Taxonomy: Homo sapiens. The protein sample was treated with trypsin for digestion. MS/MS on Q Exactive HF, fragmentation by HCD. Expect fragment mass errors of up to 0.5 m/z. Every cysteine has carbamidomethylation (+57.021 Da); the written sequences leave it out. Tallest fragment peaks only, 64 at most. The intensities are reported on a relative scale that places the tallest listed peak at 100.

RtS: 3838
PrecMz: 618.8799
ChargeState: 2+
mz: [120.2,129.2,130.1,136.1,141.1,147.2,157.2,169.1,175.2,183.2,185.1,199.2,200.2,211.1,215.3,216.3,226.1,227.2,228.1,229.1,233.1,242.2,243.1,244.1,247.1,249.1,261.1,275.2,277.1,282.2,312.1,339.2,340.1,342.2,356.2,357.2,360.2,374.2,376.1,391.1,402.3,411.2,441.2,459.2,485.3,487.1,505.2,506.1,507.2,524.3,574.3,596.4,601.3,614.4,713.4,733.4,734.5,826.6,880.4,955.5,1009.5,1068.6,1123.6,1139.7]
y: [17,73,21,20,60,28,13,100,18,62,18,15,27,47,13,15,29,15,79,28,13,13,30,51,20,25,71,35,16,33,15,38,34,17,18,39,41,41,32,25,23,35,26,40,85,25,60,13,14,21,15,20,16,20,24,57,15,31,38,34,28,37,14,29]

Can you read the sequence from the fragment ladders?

From precursor m/z 618.8799 and charge 2+, the neutral mass comes to 1235.745 Da.

We read the y series from the C-terminus, starting from water plus a proton (19.018):
y1 147.2: +128.2 = K/Q
y2 275.2: +128.0 = K/Q
y4 485.3: +210.1 = maybe L/I + P; order not shown
y5 614.4: +129.1 = E
y6 713.4: +99.0 = V
y7 826.6: +113.2 = L/I
y8 955.5: +128.9 = E
y9 1068.6: +113.1 = L/I
y10 1139.7: +71.1 = A
Last y ion to whole peptide (MH+): 97.1 = P

b ladder, read from the N-terminal end, beginning with a proton (1.007):
b2 169.1: +168.1 = maybe A + P; order not shown
b3 282.2: +113.1 = L/I
b4 411.2: +129.0 = E
b5 524.3: +113.1 = L/I

That gives PALELVE<gap 210.1>(K/Q)(K/Q); these steps do not settle the rest. L stands for leucine or isoleucine, which have the same mass.

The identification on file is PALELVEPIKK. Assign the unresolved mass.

- PI: calculated 210.137, observed 210.1
Total: 1235.749 Da calculated, 1235.745 Da from the precursor.

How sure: confident
Matched peaks: y1 147.2 | y2 275.2 | y4 485.3 | y5 614.4 | y6 713.4 | y6^2+ 357.2 | y7 826.6 | y8 955.5 | y9 1068.6 | y10 1139.7 | b2 169.1 | b3 282.2 | b4 411.2 | b5 524.3 | y1-H2O 129.2 | y5-H2O 596.4 | a2 141.1